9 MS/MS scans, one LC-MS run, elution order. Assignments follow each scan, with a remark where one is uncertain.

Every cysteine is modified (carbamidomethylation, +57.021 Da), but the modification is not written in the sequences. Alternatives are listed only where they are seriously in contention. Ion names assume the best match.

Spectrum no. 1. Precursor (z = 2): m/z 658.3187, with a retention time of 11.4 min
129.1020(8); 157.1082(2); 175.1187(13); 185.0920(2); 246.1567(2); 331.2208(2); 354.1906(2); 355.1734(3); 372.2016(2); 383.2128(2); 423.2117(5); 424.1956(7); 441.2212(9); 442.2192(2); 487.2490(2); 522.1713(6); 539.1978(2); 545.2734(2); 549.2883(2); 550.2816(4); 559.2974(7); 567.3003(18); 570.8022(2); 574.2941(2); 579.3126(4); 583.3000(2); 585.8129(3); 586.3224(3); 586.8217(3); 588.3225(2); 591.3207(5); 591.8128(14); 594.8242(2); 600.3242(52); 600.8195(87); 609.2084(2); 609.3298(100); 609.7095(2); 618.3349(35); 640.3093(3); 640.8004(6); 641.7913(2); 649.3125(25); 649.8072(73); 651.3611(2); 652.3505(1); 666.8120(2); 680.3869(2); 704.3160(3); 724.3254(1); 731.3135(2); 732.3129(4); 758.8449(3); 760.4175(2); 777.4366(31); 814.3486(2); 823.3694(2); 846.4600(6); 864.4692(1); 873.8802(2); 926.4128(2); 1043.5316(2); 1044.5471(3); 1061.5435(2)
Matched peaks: 175.1187 -> y1 +R, 246.1567 -> y2 +A, 383.2128 -> y3 +H, 567.3003 -> y5 +PS, 680.3869 -> y6 +L, 777.4366 -> y7 +P, 372.2016 -> b3 +QSR, 539.1978 -> b4 +S(ph), 157.1082 -> y1-H2O, 549.2883 -> y5-H2O, 760.4175 -> y7-NH3, 846.4600 -> y8-H3PO4, 354.1906 -> b3-H2O, 355.1734 -> b3-NH3, 441.2212 -> b4-H3PO4, 522.1713 -> b4-NH3, 651.3611 -> b6-H3PO4, 732.3129 -> b6-NH3, 1043.5316 -> b10-H3PO4, 609.3298 -> precursor-H3PO4(2+), 649.3125 -> precursor-H2O(2+), 649.8072 -> precursor-NH3(2+), 185.0920 -> internal-PS
Top hit: QSRS(ph)PLPSHAR
Match confidence: 95%
Explained intensity: 52%
Cleavages seen: 7 of 10

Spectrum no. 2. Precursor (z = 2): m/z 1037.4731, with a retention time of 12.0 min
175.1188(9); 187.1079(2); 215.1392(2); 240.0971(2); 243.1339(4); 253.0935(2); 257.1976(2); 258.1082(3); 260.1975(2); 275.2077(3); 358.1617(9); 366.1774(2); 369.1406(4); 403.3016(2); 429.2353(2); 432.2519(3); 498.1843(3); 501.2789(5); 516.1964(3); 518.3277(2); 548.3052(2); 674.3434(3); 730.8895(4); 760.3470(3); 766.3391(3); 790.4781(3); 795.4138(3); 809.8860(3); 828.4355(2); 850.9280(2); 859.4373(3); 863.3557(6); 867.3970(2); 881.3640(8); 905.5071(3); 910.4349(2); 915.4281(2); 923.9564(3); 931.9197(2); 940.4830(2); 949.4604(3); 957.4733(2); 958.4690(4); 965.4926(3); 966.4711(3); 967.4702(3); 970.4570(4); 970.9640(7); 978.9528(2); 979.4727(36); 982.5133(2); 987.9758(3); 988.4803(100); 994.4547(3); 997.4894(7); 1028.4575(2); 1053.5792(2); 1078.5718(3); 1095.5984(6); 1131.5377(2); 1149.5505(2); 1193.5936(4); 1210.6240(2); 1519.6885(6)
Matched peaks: 175.1188 -> y1 +R, 432.2519 -> y3 +KE, 1193.5936 -> y9, 516.1964 -> b4, 766.3391 -> b6 +LH, 881.3640 -> b7 +D, 994.4547 -> b8 +I, 501.2789 -> y4-H3PO4, 982.5133 -> y8-H3PO4, 1095.5984 -> y9-H3PO4, 548.3052 -> y9-H3PO4(2+), 1210.6240 -> y10-H3PO4, 674.3434 -> y11-H3PO4(2+), 730.8895 -> y12-H3PO4(2+), 795.4138 -> y13-H3PO4(2+), 859.4373 -> y14-H3PO4(2+), 923.9564 -> y15-H3PO4(2+), 369.1406 -> b3-H2O, 498.1843 -> b4-H2O, 863.3557 -> b7-H2O, 988.4803 -> precursor-H3PO4(2+), 1028.4575 -> precursor-H2O(2+), 215.1392 -> internal-EL-CO, 240.0971 -> internal-EQ-H2O, 243.1339 -> internal-EL, 253.0935 -> internal-HD, 258.1082 -> internal-EQ, 366.1774 -> internal-LHD
Top hit: EEQELHDIHSTRS(ph)KER
Match confidence: 60%
Other candidates: EEQELHDIHS(ph)TRSKER, probability 25%; EEQELHDIHST(ph)RSKER, probability 10%
The peaks do not settle the modification site.

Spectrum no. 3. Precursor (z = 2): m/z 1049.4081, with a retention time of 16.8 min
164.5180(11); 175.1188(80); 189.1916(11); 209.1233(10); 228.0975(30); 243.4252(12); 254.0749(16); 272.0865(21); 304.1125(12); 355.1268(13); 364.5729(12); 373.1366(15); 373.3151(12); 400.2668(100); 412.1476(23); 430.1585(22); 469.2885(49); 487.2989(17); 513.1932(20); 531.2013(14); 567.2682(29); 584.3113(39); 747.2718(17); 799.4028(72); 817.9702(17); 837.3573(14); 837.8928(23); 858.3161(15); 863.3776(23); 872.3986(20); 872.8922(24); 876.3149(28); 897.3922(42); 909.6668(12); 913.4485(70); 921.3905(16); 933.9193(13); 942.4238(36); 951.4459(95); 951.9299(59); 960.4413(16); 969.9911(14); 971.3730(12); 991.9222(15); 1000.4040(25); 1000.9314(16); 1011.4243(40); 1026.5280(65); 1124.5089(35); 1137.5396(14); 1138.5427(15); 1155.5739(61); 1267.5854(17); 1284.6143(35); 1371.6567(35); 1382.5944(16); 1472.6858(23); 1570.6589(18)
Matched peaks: 175.1188 -> y1 +R, 400.2668 -> y3 +PK, 567.2682 -> y4 +S(ph), 1011.4243 -> y8, 1124.5089 -> y9 +L, 1382.5944 -> y11 +EE, 469.2885 -> y4-H3PO4, 584.3113 -> y5-H3PO4, 799.4028 -> y7-H3PO4, 913.4485 -> y8-H3PO4, 1026.5280 -> y9-H3PO4, 1155.5739 -> y10-H3PO4, 1284.6143 -> y11-H3PO4, 1371.6567 -> y12-H3PO4, 1472.6858 -> y13-H3PO4, 228.0975 -> b3-H3PO4, 430.1585 -> b5-H3PO4, 531.2013 -> b6-H3PO4, 747.2718 -> b8-H3PO4, 876.3149 -> b9-H3PO4, 304.1125 -> internal-SDT
Top hit: SAS(ph)SDTSEELNSQDS(ph)PKR
Match confidence: 85%
Other candidates: SASS(ph)DTSEELNSQDS(ph)PKR, probability 10%
The peaks do not settle the modification site.
Explained intensity: 53%
Cleavages seen: 6 of 17

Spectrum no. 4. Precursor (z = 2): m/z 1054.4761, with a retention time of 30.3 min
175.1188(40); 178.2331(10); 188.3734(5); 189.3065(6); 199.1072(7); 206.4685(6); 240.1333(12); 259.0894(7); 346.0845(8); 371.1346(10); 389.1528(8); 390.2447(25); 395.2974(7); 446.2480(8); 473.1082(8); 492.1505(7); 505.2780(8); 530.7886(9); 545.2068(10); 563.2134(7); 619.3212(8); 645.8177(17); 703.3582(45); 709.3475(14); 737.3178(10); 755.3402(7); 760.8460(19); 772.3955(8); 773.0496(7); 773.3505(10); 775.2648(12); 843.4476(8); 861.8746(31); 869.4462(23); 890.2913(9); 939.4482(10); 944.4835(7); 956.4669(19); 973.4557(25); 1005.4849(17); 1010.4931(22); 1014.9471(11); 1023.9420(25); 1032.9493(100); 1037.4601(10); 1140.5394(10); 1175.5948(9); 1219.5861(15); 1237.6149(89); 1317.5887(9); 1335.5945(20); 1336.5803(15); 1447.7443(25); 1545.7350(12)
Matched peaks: 175.1188 -> y1 +R, 390.2447 -> y3 +SK, 505.2780 -> y4 +D, 1335.5945 -> y12, 1545.7350 -> y14 +PI, 389.1528 -> b4, 563.2134 -> b6 +SS, 773.3505 -> b8 +PI, 772.3955 -> y7-H3PO4, 869.4462 -> y8-H3PO4, 1237.6149 -> y12-H3PO4, 1317.5887 -> y12-H2O, 1447.7443 -> y14-H3PO4, 371.1346 -> b4-H2O, 545.2068 -> b6-H2O, 709.3475 -> b8-CH4SO, 755.3402 -> b8-H2O, 1005.4849 -> precursor-H3PO4(2+), 199.1072 -> internal-PT
Top hit: M(ox)GPSSSPIPSPSPS(ph)PTDSKR
Match confidence: 60%
Other candidates: M(ox)GPSSSPIPSPSPSPT(ph)DSKR, probability 30%
The peaks do not settle the modification site.

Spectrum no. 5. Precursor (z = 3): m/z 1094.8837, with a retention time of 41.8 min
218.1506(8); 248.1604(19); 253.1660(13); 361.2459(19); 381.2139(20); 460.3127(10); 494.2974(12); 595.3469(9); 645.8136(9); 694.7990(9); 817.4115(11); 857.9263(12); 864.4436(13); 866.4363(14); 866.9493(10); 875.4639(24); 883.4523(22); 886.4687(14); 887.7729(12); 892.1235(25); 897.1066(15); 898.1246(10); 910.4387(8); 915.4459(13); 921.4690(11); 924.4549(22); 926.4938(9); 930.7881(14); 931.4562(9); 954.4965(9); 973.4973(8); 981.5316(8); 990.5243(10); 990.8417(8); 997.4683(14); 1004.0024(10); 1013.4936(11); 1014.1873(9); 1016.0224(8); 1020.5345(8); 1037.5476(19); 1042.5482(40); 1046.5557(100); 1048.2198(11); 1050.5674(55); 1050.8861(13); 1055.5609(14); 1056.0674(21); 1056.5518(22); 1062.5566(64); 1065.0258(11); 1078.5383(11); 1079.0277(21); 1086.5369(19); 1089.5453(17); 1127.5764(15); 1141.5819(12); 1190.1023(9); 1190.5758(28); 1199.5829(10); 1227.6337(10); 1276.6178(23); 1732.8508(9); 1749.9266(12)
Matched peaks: 218.1506 -> y2 +AK, 381.2139 -> y3 +Y, 494.2974 -> y4 +I, 595.3469 -> y5 +T, 886.4687 -> y8 +PGH, 973.4973 -> y9 +S, 1127.5764 -> y11 +PG, 857.9263 -> b14(2+), 1078.5383 -> b19(2+), 1013.4936 -> y10-NH3, 253.1660 -> b2-NH3, 1190.5758 -> b22-NH3(2+)
Top hit: LRPTRTSSESIY(ph)SRPGSSIPGSPGHTIYAK
Match confidence: 20%
Other candidates: LRPTRTS(ph)SESIYSRPGSSIPGSPGHTIYAK, probability 15%; LRPTRTSS(ph)ESIYSRPGSSIPGSPGHTIYAK, probability 15%; LRPT(ph)RTSSESIYSRPGSSIPGSPGHTIYAK, probability 10%; none of these, probability 40%
The peaks do not settle the modification site.

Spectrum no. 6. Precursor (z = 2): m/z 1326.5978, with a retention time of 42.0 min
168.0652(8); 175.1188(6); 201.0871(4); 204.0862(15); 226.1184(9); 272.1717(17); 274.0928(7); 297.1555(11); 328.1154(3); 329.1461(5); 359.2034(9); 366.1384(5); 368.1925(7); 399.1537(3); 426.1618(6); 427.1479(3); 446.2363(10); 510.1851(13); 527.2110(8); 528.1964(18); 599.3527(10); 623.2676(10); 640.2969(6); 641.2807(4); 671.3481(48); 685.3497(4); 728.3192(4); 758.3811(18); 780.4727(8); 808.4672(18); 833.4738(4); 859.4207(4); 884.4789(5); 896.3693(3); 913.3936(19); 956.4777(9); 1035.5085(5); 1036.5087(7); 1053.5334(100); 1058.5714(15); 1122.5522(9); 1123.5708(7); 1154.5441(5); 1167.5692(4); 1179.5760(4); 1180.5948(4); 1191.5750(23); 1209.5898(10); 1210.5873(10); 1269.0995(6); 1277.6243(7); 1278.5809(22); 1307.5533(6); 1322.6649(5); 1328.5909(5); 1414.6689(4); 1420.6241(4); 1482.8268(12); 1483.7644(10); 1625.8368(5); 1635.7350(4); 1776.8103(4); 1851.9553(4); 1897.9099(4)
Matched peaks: 175.1188 -> y1 +R, 272.1717 -> y2 +P, 359.2034 -> y3 +S, 446.2363 -> y4 +S, 671.3481 -> y6 +PQ, 758.3811 -> y7 +S, 859.4207 -> y8 +T, 956.4777 -> y9 +P, 1053.5334 -> y10 +P, 1307.5533 -> y12 +SS(ph), 1635.7350 -> y15 +SQL, 329.1461 -> b3 +QAE, 1035.5085 -> y10-H2O, 1036.5087 -> y10-NH3, 1122.5522 -> y11-H3PO4, 1209.5898 -> y12-H3PO4, 1322.6649 -> y13-H3PO4, 426.1618 -> b4-H2O, 427.1479 -> b4-NH3, 527.2110 -> b5-H2O, 528.1964 -> b5-NH3, 640.2969 -> b6-H2O, 641.2807 -> b6-NH3, 728.3192 -> b7-NH3, 913.3936 -> b9-NH3, 1328.5909 -> b13-NH3, 201.0871 -> internal-AE, 226.1184 -> internal-PQ, 1210.5873 -> y12-H3PO4 13C
Top hit: QAEDTISNASSQLSS(ph)PPTSPQSSPR
Match confidence: 98%
Explained intensity: 57%
Cleavages seen: 12 of 24

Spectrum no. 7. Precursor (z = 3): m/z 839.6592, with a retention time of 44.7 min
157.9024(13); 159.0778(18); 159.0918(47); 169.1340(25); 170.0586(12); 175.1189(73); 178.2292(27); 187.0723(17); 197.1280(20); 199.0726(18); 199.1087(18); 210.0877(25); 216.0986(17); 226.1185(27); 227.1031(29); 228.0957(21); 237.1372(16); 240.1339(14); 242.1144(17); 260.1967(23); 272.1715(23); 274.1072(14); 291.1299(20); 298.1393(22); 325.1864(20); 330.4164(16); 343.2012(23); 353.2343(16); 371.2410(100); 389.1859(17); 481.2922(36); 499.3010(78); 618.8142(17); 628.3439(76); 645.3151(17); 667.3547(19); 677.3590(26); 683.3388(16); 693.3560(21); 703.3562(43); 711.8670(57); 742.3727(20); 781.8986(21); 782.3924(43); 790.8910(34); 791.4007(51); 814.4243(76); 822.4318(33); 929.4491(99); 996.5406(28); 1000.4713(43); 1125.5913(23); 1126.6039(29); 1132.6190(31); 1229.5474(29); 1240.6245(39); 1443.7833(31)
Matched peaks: 175.1189 -> y1 +R, 371.2410 -> y3 +PV, 499.3010 -> y4 +Q, 628.3439 -> y5 +E, 814.4243 -> y6 +W, 929.4491 -> y7 +D, 1000.4713 -> y8 +A, 1229.5474 -> y10 +DN, 159.0778 -> b2 +SA, 274.1072 -> b3 +D, 481.2922 -> y4-H2O, 325.1864 -> internal-QPV, 159.0918 -> W immonium
Top hit: SADCS(ph)VQTDDEDNADWEQPVR
Match confidence: 70%
Other candidates: SADCSVQT(ph)DDEDNADWEQPVR, probability 25%
The peaks do not settle the modification site.

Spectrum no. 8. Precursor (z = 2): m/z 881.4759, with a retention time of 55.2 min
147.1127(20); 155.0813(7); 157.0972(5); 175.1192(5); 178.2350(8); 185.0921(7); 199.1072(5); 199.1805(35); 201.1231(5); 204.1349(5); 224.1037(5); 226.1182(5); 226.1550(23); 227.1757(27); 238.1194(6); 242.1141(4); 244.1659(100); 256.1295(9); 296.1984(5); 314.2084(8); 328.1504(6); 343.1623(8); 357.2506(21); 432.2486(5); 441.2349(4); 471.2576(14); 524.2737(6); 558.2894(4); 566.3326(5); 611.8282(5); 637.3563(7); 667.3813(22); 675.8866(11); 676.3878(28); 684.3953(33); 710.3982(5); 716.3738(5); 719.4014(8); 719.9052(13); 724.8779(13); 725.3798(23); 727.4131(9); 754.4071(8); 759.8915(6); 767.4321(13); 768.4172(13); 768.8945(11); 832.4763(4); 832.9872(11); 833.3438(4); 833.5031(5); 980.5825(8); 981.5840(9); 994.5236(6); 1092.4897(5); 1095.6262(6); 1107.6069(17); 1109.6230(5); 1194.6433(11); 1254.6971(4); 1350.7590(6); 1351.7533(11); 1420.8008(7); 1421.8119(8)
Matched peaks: 147.1127 -> y1 +K, 244.1659 -> y2 +P, 357.2506 -> y3 +L, 684.3953 -> y6 +PTE, 724.8779 -> y13(2+), 227.1757 -> b2 +LL, 314.2084 -> b3 +S, 759.8915 -> b14(2+), 226.1550 -> y2-H2O, 1350.7590 -> y13-H3PO4, 675.8866 -> y13-H3PO4(2+), 719.4014 -> y14-H3PO4(2+), 296.1984 -> b3-H2O, 767.4321 -> b8-NH3, 980.5825 -> b10-H3PO4, 1420.8008 -> b14-H3PO4, 199.1805 -> a2, 155.0813 -> internal-PG, 157.0972 -> internal-SP-CO, 185.0921 -> internal-SP, 199.1072 -> internal-PT, 201.1231 -> internal-LS, 224.1037 -> internal-SPG-H2O, 238.1194 -> internal-PGT-H2O, 242.1141 -> internal-SPG, 256.1295 -> internal-PGT, 328.1504 -> internal-PTE, 343.1623 -> internal-SPGT, 441.2349 -> internal-PTEL, 471.2576 -> internal-PGTSK, 1421.8119 -> b14-H3PO4 13C
Top hit: LLSPGTSKIT(ph)PTELPK
Match confidence: 85%
Other candidates: none of these, probability 15%
Explained intensity: 60%
Cleavages seen: 6 of 15

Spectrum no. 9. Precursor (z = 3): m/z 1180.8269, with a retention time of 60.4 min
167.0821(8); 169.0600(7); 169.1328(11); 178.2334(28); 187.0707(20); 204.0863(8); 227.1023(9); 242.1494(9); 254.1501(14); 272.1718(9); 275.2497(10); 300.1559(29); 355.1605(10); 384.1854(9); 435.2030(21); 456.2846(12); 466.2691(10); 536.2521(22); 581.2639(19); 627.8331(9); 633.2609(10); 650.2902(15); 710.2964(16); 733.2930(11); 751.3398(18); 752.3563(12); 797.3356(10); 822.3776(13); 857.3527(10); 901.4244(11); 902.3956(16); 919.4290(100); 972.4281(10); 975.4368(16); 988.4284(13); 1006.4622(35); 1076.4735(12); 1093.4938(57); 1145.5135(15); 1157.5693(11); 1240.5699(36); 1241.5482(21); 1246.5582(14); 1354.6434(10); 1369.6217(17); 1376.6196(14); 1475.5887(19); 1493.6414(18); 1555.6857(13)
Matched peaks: 435.2030 -> y4, 536.2521 -> y5 +T, 650.2902 -> y6 +N, 751.3398 -> y7 +T, 822.3776 -> y8 +A, 919.4290 -> y9 +P, 1006.4622 -> y10 +S, 1093.4938 -> y11 +S, 1240.5699 -> y12 +F, 1369.6217 -> y13 +E, 1555.6857 -> y15 +GE, 187.0707 -> b2 +EG, 300.1559 -> b3 +I, 1145.5135 -> b10, 1246.5582 -> b11 +T, 1493.6414 -> b13 +CS, 633.2609 -> y6-NH3, 901.4244 -> y9-H2O, 902.3956 -> y9-NH3, 1076.4735 -> y11-NH3, 975.4368 -> y19-H3PO4(2+), 169.0600 -> b2-H2O, 466.2691 -> b5-H2O, 384.1854 -> internal-PATN
Top hit: EGILADCEKETCSPVS(ph)EGEEFSSPATNTCGAK
Match confidence: 60%
Other candidates: EGILADCEKETCS(ph)PVSEGEEFSSPATNTCGAK, probability 35%
The peaks do not settle the modification site.

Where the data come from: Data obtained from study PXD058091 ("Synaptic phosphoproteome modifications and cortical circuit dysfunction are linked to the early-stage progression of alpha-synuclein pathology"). Sampled organism(s): Mus musculus. Sample details: strain: C57; material: sensorimotor cortex homogenate; treatment: monomeric alpha-synuclein (control); time: 3 months post-injection; extract: phosphopeptide enrichment (PolyMAC). The protease used was trypsin. The measurements used Orbitrap Fusion Lumos as the mass spectrometer and HCD for fragmentation.